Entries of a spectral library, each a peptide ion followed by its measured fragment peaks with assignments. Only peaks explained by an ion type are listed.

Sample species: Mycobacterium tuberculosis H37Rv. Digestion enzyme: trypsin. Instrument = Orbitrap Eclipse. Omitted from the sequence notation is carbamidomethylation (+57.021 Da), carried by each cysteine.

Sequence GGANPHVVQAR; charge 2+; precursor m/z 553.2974
110.071 7 imm H
175.120 14 y1
186.087 29 b3
235.119 32 internal PH
355.210 66 y6++
403.737 78 y7++
473.285 57 y4
496.272 9 y9++
544.784 40 p-NH3++
572.353 75 y5
709.414 30 y6
806.464 100 y7
Estimated probability: 99%

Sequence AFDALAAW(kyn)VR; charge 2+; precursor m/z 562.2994
120.081 61 imm F
157.134 19 internal AL-CO
175.119 29 y1
185.129 29 internal AL
191.118 79 a2
219.113 21 b2
256.166 6 internal ALA
263.103 15 internal FD
274.189 7 y2
300.156 8 internal DAL
334.141 64 b3
371.194 8 internal DALA
405.177 15 b4
447.234 15 y3-NH3
464.262 12 y3
535.300 45 y4
606.337 100 y5
719.421 60 y6
790.458 42 y7
905.484 83 y8
Estimated probability: 90%

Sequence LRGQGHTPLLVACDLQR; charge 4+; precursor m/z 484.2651
110.070 11 imm H
175.118 27 y1
375.704 21 b7++
415.228 10 b8-H2O++
416.262 26 y3
424.232 11 b8++
471.768 16 b9-H2O++
480.773 100 b9++
528.312 14 b10-H2O++
531.289 41 y4
537.315 58 b10++
586.851 11 b11++
691.320 44 y5
750.402 22 b7
762.358 43 y6
Estimated probability: 99%